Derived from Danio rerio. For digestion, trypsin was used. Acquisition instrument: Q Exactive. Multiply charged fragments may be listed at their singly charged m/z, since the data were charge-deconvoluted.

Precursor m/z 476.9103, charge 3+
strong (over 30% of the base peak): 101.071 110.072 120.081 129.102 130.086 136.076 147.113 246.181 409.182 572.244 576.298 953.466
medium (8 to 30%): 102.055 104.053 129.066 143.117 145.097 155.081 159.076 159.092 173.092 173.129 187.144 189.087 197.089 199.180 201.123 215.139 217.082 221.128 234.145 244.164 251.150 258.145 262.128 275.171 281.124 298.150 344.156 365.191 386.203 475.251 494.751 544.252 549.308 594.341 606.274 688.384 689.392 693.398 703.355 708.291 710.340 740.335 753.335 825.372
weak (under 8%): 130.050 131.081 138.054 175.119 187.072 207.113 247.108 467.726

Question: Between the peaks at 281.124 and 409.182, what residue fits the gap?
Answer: Gap: 128.058 | Match: glutamine (Q) | Residue mass: 128.059

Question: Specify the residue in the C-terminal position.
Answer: Lysine, written K.

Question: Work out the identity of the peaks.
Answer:
* 147.11 = y1
* 275.17 = y2
* 475.25 = y4
* 576.30 = y5
* 281.12 = b2
* 409.18 = b3
* 572.24 = b4
* 740.34 = b6
* 129.10 = y1-H2O
* 130.09 = y1-NH3
* 258.15 = y2-NH3
* 386.20 = y3-H2O
* 544.25 = a4
* 101.07 = imm Q
* 102.06 = imm E
* 110.07 = imm H
* 136.08 = imm Y

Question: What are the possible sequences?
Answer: (ac)-THQYPALTAEQK [very strong, 99%]

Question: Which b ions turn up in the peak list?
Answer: b2, b3, b4 and b6.

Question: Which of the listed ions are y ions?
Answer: y1, y2, y4 and y5.

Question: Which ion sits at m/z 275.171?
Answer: Ion y2 is the peak at m/z 275.171: the last 2 residues (QK), charge 1+.